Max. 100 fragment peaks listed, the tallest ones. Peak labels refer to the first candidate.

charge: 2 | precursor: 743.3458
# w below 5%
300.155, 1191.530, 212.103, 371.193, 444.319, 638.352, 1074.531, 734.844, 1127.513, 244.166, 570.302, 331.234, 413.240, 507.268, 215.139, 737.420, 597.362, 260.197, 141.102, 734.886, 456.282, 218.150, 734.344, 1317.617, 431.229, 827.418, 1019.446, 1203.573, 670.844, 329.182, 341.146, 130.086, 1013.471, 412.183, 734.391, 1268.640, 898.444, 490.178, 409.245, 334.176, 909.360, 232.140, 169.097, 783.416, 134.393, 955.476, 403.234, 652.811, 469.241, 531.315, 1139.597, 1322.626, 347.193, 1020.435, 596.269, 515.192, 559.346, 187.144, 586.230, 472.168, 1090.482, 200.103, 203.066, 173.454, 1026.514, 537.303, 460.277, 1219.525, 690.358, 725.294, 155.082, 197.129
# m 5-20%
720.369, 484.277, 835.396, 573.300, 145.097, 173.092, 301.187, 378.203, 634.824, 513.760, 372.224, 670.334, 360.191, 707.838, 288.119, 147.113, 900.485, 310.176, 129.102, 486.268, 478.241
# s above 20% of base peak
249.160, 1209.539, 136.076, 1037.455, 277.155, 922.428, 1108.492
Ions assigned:
129.102  y(1)-H2O
130.086  y(1)-NH3
136.076  immonium Y
145.097  int TA-CO
147.113  y(1)
155.082  int GP
173.092  int TA
187.144  int IT-CO
197.129  int IT-H2O
203.066  int DS
215.139  int IT
244.166  y(2)
249.160  a(2)
277.155  b(2)
288.119  int TAD
301.187  y(3)
360.191  b(3)-H2O
372.224  y(4)
378.203  b(3)
431.229  b(4)-H2O
469.241  y(5)-NH3
486.268  y(5)
573.300  y(6)
596.269  y(12)-H2O^2
652.811  y(13)-H2O^2
720.369  y(7)
734.344  precursor-H2O^2
734.844  precursor-H2O^2 13C
835.396  y(8)
922.428  y(9)
1019.446  y(10)-H2O
1020.435  y(10)-NH3
1037.455  y(10)
1090.482  y(11)-H2O
1108.492  y(11)
1191.530  y(12)-H2O
1209.539  y(12)
1322.626  y(13)
ID: YITADSDFSNAGPK [secure, 99%]
Elemental formula: C65H96N16O24 | Theoretical neutral mass: 1484.6783 Da | Explained intensity: 71% | Cleavages seen: 13 of 13 | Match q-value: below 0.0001 | From protein: Phosphoenolpyruvate carboxykinase (ATP) (pckA, A0AA86AKD5) | Neutral mass: 1484.677 Da

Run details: Species in the dataset: Sulfurospirillum multivorans and Sulfurospirillum cavolei NBRC 109482. Sample details: material: cells; extract: crude extract, short SDS gel cleanup. The peptides result from digestion with trypsin. Instrument = Orbitrap Fusion; fragmentation = HCD.